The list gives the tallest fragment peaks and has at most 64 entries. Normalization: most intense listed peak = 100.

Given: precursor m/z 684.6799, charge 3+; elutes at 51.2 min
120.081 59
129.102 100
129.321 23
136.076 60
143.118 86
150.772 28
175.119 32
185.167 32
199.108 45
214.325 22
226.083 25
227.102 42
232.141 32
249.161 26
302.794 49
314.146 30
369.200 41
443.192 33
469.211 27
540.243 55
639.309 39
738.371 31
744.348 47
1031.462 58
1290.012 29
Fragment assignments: {"175.119": "y1 +R", "232.141": "y2 +G", "369.200": "y3 +H", "744.348": "y6 +NNF", "1031.462": "y9 +SAE", "639.309": "b6", "143.118": "a2", "314.146": "internal NQA", "540.243": "internal PENQA", "120.081": "F immonium"}
Candidate: GIPENQAVVLSAENNFHGR
Estimated confidence: 90%
Mods: none | Molecular formula: C88H138N28O29 | Precursor error: -0.3 ppm | Explained intensity: 46% | Residues whose order the peaks leave open: G1-Q6, A7-L10, S11-E13, N14-F16

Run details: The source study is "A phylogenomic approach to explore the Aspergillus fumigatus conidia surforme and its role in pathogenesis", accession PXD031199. Sample details: material: conidial surface peptides (trypsin shaving); medium: potato dextrose agar. Protease used: trypsin. Acquired on Q Exactive HF.